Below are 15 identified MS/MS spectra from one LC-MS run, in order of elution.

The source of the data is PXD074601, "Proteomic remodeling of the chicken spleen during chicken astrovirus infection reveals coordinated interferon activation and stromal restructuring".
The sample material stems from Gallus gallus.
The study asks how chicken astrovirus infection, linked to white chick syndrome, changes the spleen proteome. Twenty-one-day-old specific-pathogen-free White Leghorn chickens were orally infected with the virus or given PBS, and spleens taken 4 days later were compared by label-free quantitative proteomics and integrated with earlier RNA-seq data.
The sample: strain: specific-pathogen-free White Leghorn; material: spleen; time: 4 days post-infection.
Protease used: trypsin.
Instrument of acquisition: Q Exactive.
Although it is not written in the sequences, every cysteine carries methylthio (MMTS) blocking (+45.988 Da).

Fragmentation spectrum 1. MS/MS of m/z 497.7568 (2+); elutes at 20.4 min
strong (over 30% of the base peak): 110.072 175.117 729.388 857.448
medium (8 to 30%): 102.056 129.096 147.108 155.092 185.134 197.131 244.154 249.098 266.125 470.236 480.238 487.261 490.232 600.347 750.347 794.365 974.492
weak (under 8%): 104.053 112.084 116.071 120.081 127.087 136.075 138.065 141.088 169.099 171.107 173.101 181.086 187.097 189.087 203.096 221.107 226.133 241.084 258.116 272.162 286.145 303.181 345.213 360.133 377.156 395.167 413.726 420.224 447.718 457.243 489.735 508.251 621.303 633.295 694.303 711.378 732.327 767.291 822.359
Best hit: HQELPSQR - high
Formula: C41H67N15O14
Precursor error: -0.1 ppm
Peaks accounted for: 110.072 (imm(H)), 857.448 (y7), 729.388 (y6), 175.117 (y1), 487.261 (y4), 266.125 (b2), 600.347 (y5), 249.098 (b2-NH3), 102.056 (imm(E)), 470.236 (y4-NH3), 420.224 (y7-H2O²⁺), 303.181 (y2), 377.156 (b3-H2O), 395.167 (b3), 508.251 (b4), 711.378 (y6-H2O)

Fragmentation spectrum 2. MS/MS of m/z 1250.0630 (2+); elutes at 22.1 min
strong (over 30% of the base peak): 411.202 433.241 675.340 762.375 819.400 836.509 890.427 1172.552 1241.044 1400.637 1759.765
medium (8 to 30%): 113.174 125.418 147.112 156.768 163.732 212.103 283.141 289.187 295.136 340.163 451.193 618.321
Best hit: GGPAGAQSNSSGGAGGGGPGQAGSGGGAGSAAK - fairly high
Formula: C96H155N37O42
Precursor error: -0.6 ppm
Peaks accounted for: 819.400 (y11), 890.427 (y12), 1241.044 (parent-H2O²⁺), 1400.637 (y19), 675.340 (y9), 1172.552 (y15), 433.241 (y5), 762.375 (y10), 411.202 (b6), 1759.765 (y24), 340.163 (b5), 618.321 (y8), 289.187 (y3), 212.103 (b3), 283.141 (b4), 147.112 (y1)

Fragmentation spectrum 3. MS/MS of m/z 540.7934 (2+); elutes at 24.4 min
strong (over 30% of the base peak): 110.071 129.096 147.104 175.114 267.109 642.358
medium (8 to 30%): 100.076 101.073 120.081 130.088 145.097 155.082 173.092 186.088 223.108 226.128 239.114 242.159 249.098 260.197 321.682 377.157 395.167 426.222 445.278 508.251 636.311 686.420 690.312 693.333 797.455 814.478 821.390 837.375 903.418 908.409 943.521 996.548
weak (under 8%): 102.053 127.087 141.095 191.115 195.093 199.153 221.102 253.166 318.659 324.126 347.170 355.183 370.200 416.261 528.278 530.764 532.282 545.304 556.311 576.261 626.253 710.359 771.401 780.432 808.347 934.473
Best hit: HEQLQGQLK - high
Formula: C46H77N15O15
Precursor error: -0.1 ppm
Peaks accounted for: 110.071 (imm(H)), 267.109 (b2), 943.521 (y8), 821.390 (b7), 239.114 (a2), 508.251 (b4), 130.088 (y1-NH3), 814.478 (y7), 377.157 (b3-H2O), 445.278 (y4), 260.197 (y2), 249.098 (b2-H2O), 686.420 (y6), 636.311 (b5), 797.455 (y7-NH3), 395.167 (b3), 693.333 (b6), 186.088 (internal QG), 532.282 (parent-NH3²⁺), 102.053 (imm(E)), 556.311 (y5-NH3), 347.170 (b6²⁺), 934.473 (b8), 318.659 (b5²⁺)
Looks chimeric with: SSQGHEPKEPEQLR, 3+, precursor 541.27. Ions: 416.261 (y3), 545.304 (y4), 626.253 (b6), 642.358 (y5), 771.401 (y6), 996.548 (y8)

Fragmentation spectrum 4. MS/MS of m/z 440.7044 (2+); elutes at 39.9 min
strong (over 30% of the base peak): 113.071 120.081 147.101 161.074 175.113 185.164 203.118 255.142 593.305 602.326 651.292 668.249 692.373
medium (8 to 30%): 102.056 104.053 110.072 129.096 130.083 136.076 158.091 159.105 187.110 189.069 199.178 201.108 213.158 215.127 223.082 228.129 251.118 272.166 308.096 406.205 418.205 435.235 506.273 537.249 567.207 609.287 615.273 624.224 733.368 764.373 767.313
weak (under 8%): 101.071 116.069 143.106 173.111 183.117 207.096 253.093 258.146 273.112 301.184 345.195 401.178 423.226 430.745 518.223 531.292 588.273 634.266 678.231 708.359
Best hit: IVTCGADR - high
Formula: C34H61N11O12S2
Precursor error: -0.0 ppm
Peaks accounted for: 668.249 (y6), 185.164 (a2), 567.207 (y5), 767.313 (y7), 418.205 (y4), 213.158 (b2), 158.091 (y1-NH3), 401.178 (y4-NH3)

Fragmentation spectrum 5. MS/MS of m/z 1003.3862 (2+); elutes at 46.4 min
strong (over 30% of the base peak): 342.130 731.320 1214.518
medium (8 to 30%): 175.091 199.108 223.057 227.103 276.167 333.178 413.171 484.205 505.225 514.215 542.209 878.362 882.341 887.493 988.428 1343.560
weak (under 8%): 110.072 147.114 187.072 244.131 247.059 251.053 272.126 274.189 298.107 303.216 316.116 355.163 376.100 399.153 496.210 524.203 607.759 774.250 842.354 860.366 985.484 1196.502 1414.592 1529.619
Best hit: TCPEDAEPEQEPEGDGEK - high
Formula: C79H120N20O37S2
Precursor error: +0.7 ppm
Peaks accounted for: 1214.518 (y11), 731.320 (y7), 342.130 (internal PED), 542.209 (internal PEDAE), 227.103 (internal PE), 878.362 (y16²⁺), 199.108 (internal PE-CO), 1343.560 (y12), 333.178 (y3), 988.428 (y9), 223.057 (a2), 484.205 (internal EPEQ), 505.225 (y5), 1196.502 (y11-H2O), 1414.592 (y13), 860.366 (y8), 1529.619 (y14), 842.354 (y8-H2O), 355.163 (internal PEQ), 147.114 (y1), 399.153 (internal PEGD), 316.116 (internal EDA), 774.250 (b7-H2O), 187.072 (internal DA), 607.759 (y11²⁺), 251.053 (b2), 376.100 (internal CPE), 247.059 (internal CP)

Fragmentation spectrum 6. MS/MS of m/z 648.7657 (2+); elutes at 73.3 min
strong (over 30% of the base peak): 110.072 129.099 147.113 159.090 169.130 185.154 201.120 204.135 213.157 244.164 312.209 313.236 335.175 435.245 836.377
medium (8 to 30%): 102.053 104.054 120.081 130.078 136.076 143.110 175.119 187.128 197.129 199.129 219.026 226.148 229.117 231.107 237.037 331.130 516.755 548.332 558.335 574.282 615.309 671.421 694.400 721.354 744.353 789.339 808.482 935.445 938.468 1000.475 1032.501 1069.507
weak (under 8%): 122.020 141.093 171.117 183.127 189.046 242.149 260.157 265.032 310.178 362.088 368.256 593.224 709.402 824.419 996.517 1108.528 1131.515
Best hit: CDPVDFSQDPK - high
Formula: C54H81N13O20S2
Precursor error: +0.5 ppm
Peaks accounted for: 244.164 (y2), 836.377 (y7), 147.113 (y1), 935.445 (y8), 721.354 (y6), 120.081 (imm(F)), 574.282 (y5), 1032.501 (y9), 516.755 (y9²⁺), 237.037 (a2), 265.032 (b2), 362.088 (b3)

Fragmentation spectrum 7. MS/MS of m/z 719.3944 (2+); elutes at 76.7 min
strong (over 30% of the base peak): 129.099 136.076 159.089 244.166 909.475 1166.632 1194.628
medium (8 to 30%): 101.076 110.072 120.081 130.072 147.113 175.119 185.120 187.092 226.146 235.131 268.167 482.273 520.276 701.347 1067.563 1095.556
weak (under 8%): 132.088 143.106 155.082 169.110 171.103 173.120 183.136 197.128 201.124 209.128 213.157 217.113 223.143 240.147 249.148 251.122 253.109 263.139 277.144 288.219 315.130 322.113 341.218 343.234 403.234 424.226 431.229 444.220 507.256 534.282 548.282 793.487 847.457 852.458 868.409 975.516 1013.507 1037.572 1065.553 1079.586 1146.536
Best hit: DTARPTPIGWVPK - high
Formula: C66H104N18O18
Precursor error: -2.3 ppm
Peaks accounted for: 244.166 (y2), 1166.632 (a11), 1194.628 (b11), 159.089 (imm(W)), 909.475 (b9), 1095.556 (b10), 147.113 (y1), 1067.563 (a10), 268.167 (internal PIG), 852.458 (b8), 548.282 (b10²⁺), 343.234 (y3), 444.220 (b4)

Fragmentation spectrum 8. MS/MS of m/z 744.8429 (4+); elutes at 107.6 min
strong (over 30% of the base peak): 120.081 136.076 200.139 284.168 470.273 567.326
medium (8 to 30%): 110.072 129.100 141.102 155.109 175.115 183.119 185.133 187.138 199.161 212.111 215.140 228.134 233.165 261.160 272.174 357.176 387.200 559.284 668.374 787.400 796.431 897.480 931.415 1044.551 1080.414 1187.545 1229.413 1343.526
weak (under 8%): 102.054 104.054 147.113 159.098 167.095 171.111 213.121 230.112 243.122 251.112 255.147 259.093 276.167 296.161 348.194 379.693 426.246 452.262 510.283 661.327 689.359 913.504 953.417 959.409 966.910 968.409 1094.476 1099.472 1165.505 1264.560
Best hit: NLEEVEHCVEDKPNSYFTQTPPTPR - fairly high
Formula: C128H194N34O44S2
Precursor error: -0.2 ppm
Peaks accounted for: 567.326 (y5), 200.139 (a2), 284.168 (y5²⁺), 120.081 (imm(F)), 470.273 (y4), 136.076 (imm(Y)), 668.374 (y6), 228.134 (b2), 110.072 (imm(H)), 272.174 (y2), 897.480 (y8), 1343.526 (b11), 1187.545 (y20-H2O²⁺), 1044.551 (y9), 796.431 (y7), 357.176 (b3), 102.054 (imm(E)), 966.910 (b16²⁺), 259.093 (internal EE), 255.147 (y2-NH3), 452.262 (y4-H2O), 296.161 (internal TPP)

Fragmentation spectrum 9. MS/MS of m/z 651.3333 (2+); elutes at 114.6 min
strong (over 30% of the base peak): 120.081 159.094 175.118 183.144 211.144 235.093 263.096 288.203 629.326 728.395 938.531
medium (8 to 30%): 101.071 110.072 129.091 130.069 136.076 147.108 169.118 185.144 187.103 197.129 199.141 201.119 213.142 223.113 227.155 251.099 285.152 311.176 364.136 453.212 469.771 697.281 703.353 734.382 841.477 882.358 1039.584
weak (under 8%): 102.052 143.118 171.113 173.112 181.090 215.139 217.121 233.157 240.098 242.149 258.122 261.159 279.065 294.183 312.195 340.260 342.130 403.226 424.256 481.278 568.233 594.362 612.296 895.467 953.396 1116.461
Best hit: CLTPLVPEDLR - high
Formula: C56H96N14O17S2
Precursor error: +0.1 ppm
Peaks accounted for: 629.326 (y5), 938.531 (y8), 288.203 (y2), 235.093 (a2), 728.395 (y6), 175.118 (y1), 841.477 (y7), 1039.584 (y9), 364.136 (b3), 469.771 (y8²⁺), 403.226 (y3), 312.195 (internal LTP), 294.183 (internal LTP-H2O), 612.296 (y5-NH3), 342.130 (internal PED)

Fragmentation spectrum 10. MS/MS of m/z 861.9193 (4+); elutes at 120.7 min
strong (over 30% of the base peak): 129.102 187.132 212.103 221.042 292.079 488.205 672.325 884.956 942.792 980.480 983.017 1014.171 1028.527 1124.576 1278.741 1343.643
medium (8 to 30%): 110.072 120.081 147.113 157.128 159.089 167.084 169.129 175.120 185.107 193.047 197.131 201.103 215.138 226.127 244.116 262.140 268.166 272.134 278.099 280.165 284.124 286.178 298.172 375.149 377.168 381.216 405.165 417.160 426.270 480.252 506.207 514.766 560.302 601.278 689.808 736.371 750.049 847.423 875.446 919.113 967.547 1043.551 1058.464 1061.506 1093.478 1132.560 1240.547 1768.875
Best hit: ACALTIAETCKPGEPVPSIKPNAGEESVANLDK - high
Formula: C145H242N38O50S4
Precursor error: +1.0 ppm
Peaks accounted for: 884.956 (y17²⁺), 1343.643 (y13), 1124.576 (y22²⁺), 129.102 (y1-H2O), 292.079 (b3), 942.792 (y27³⁺), 221.042 (b2), 1014.171 (y29³⁺), 983.017 (y19²⁺), 212.103 (internal PN), 980.480 (y28³⁺), 488.205 (b5-H2O), 672.325 (y13²⁺), 375.149 (internal CKP), 193.047 (a2), 919.113 (y26³⁺), 284.124 (internal PGE), 426.270 (internal PSIK), 215.138 (internal LT), 875.446 (y8), 147.113 (y1), 736.371 (y14²⁺), 601.278 (b6-H2O), 286.178 (internal ALT), 560.302 (y5), 1061.506 (y10), 262.140 (y2), 268.166 (internal ALT-H2O), 506.207 (b5), 750.049 (y22³⁺), 278.099 (internal CK), 405.165 (b4), 377.168 (a4), 381.216 (internal PVPS)

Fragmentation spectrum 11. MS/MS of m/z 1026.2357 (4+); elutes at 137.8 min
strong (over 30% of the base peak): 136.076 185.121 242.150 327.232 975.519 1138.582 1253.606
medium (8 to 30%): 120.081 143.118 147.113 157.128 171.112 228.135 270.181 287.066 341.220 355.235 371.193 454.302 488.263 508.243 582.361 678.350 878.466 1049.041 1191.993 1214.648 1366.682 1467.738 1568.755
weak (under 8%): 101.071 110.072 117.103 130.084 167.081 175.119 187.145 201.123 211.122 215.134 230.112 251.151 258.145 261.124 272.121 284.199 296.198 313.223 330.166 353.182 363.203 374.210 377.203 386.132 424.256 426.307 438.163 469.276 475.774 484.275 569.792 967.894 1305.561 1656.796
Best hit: LAGIVQPNDAQCHIDKDNFYSASTTLDYPSLGLMTEK - fairly high
Formula: C178H277N45O60S3
Precursor error: -0.8 ppm
Peaks accounted for: 975.519 (y9), 242.150 (b3), 1253.606 (y11), 1138.582 (y10), 136.076 (imm(Y)), 143.118 (internal GI-CO), 355.235 (b4), 1366.682 (y12), 341.220 (internal IVQ), 120.081 (imm(F)), 678.350 (y6), 228.135 (internal VQ), 488.263 (y9²⁺), 878.466 (y8), 582.361 (b6), 508.243 (y4), 147.113 (y1), 454.302 (b5), 1467.738 (y13), 287.066 (internal CH), 171.112 (internal GI), 270.181 (internal GIV), 377.203 (y3), 426.307 (a5), 130.084 (y1-NH3), 101.071 (imm(Q)), 110.072 (imm(H)), 258.145 (y2-H2O), 569.792 (y10²⁺), 284.199 (internal LGL), 330.166 (internal TLD), 261.124 (internal YP), 251.151 (internal HI), 201.123 (internal SL)

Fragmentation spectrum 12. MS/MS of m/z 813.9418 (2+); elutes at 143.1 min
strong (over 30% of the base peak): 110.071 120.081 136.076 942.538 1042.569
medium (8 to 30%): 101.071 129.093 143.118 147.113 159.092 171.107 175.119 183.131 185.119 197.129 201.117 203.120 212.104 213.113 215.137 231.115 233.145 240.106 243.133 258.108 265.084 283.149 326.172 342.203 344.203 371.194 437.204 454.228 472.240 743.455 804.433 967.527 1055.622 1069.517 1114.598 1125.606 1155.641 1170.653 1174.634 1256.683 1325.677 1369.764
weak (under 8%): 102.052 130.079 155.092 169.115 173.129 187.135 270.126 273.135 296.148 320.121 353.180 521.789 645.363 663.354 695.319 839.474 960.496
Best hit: QEITLPSDGLWVLR - fairly high
Formula: C74H119N19O22
Precursor error: -5.3 ppm
Peaks accounted for: 1042.569 (y9), 1256.683 (y11), 175.119 (y1), 159.092 (imm(W)), 258.108 (b2), 743.455 (y6), 454.228 (b4-H2O), 101.071 (a1), 1369.764 (y12), 371.194 (b3), 1155.641 (y10), 472.240 (b4), 353.180 (b3-H2O), 521.789 (y9²⁺)

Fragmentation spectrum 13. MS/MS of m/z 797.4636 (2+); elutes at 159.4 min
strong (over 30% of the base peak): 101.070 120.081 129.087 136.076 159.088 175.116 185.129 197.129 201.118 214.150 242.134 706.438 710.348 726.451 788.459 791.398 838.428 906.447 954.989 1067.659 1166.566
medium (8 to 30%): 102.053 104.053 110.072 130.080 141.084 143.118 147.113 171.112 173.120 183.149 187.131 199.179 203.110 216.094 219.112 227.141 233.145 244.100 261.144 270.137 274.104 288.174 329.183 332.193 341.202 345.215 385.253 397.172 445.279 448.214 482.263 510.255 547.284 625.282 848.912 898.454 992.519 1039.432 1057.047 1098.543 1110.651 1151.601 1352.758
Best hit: QIDGIDLLPAILQGK - fairly high
Formula: C72H124N18O22
Precursor error: -0.7 ppm
Peaks accounted for: 726.451 (y7), 788.459 (parent-H2O²⁺), 1067.659 (y10), 101.070 (a1), 445.279 (y4), 1352.758 (y13), 147.113 (y1), 329.183 (a3), 397.172 (b4-NH3), 625.282 (b6-NH3), 510.255 (b5-NH3), 332.193 (y3)

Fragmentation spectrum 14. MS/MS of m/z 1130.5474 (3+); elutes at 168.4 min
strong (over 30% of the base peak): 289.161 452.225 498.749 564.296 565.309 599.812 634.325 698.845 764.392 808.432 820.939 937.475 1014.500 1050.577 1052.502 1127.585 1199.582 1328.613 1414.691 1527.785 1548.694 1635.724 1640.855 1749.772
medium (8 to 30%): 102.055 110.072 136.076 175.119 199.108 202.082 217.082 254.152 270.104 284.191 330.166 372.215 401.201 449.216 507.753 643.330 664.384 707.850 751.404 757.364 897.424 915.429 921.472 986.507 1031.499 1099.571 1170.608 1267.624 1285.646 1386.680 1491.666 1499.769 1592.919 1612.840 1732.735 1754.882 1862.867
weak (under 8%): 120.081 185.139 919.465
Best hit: RPPSFGDASVIASELLNSGYEFDEGSVIYNR - high
Formula: C150H225N39O51
Precursor error: -0.2 ppm
Peaks accounted for: 1014.500 (b10), 452.225 (y3), 1199.582 (y10), 599.812 (b12²⁺), 565.309 (y4), 1548.694 (y13), 1328.613 (y11), 698.845 (b14-H2O²⁺), 1749.772 (y15), 564.296 (b11²⁺), 1127.585 (b11), 808.432 (y7), 1414.691 (b14), 1635.724 (y14), 937.475 (y8), 1052.502 (y9), 764.392 (b15²⁺), 498.749 (b10-H2O²⁺), 634.325 (b13-H2O²⁺), 1640.855 (b16), 1527.785 (b15), 289.161 (y2), 820.939 (b16²⁺), 1491.666 (y12), 757.364 (b7), 507.753 (b10²⁺), 1732.735 (y15-NH3), 707.850 (b14²⁺), 175.119 (y1), 643.330 (b13²⁺), 921.472 (b18²⁺), 1862.867 (y16), 915.429 (b9), 136.076 (imm(Y)), 986.507 (a10), 751.404 (y6), 664.384 (y5), 1754.882 (b17), 897.424 (b9-H2O), 1285.646 (b13), 102.055 (imm(E)), 449.216 (b9-H2O²⁺), 202.082 (internal NS), 1267.624 (b13-H2O), 217.082 (internal SE), 401.201 (internal IASE), 330.166 (internal SEL), 120.081 (imm(F)), 919.465 (y8-H2O)

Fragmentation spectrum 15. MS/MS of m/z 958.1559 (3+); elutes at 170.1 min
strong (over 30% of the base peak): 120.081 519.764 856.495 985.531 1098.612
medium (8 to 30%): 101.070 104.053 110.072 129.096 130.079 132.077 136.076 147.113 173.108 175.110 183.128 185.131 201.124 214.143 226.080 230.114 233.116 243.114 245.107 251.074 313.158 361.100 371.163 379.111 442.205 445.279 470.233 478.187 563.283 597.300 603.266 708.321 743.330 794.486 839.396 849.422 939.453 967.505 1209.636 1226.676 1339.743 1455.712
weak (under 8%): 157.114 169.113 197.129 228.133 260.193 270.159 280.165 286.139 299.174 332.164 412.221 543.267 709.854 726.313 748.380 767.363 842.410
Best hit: NQQATEAITVCTQVLQLEPTNVNALK - fairly high
Formula: C121H206N34O42S2
Precursor error: -0.4 ppm
Peaks accounted for: 856.495 (y8), 985.531 (y9), 1098.612 (y10), 101.070 (imm(Q)), 1226.676 (y11), 147.113 (y1), 201.124 (internal TV), 1339.743 (y12), 445.279 (y4), 1209.636 (y11-NH3), 939.453 (b9-H2O), 967.505 (y9-H2O), 379.111 (internal CTQ), 371.163 (b3), 230.114 (internal TQ), 442.205 (b4), 743.330 (b7), 597.300 (internal PTNVNA), 839.396 (b8-NH3), 226.080 (b2-NH3), 361.100 (internal CTQ-H2O), 260.193 (y2), 228.133 (internal QV), 412.221 (internal PTNV), 726.313 (b7-NH3), 299.174 (internal NAL)